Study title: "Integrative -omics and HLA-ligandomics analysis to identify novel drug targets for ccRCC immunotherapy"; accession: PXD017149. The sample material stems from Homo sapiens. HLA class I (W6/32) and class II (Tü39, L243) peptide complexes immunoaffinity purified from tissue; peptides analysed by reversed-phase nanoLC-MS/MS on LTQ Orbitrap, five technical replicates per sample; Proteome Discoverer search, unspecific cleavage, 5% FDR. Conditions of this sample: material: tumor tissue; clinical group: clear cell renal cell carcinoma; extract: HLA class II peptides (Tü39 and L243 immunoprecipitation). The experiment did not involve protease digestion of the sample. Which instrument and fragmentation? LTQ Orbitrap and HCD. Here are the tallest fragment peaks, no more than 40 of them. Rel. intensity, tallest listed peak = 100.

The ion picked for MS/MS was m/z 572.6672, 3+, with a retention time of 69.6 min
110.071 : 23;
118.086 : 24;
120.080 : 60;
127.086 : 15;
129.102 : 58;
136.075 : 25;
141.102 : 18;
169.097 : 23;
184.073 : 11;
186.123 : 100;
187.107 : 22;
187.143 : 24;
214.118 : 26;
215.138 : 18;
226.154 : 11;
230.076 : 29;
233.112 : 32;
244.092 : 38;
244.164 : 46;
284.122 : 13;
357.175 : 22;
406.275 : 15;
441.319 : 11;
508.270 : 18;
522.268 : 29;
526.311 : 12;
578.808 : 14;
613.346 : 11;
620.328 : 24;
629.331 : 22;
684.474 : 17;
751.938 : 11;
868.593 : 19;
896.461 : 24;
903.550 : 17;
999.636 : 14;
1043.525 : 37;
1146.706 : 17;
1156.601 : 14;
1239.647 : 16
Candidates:
1. NVNEIFMAIAKKLPK: 0.90
Modifications: none
Chemical formula: C79H134N20O20S
Calculated mass: 1714.9804 Da
Matched intensity: 42%
Measured neutral mass: 1714.980 Da
Fragment matches: imm(F) (120.08), y1-H2O (129.10), a2 (186.12), b2 (214.12), y2-H2O (226.15), y2 (244.16), internal NEI (357.18), internal IAKK (441.32), y6 (684.47), y13^2+ (751.94), y8 (868.59), y9 (999.64), y10 (1146.71)
Likely also present: KFHISPEGFLTINDV, charge 3, m/z 572.97; its peaks: y1 (118.09), y2 (233.11), b4 (526.31), b5 (613.35), b8 (896.46), b9 (1043.53)